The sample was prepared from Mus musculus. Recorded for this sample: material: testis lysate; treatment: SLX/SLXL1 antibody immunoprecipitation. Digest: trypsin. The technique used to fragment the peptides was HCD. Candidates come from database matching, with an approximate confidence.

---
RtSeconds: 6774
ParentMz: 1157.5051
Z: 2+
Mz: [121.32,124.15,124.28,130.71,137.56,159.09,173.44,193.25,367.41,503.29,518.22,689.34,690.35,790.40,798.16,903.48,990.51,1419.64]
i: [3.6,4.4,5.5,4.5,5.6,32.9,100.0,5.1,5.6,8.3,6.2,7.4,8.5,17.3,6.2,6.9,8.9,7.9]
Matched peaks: {"y_4": 503.29, "y_6": 689.34, "y_7": 790.40, "y_8": 903.48, "y_9": 990.51, "W immonium": 159.09}
ID: YAWTDEEEDANSLTADNLEK (high)
Molecular formula: C98H144N24O41; Explained intensity: 33%; Bonds covered: 5 of 19; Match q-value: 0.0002; Precursor neutral mass: 2312.996 Da; Order not shown by the fragments: Y1-N11, A15-D16, N17-K20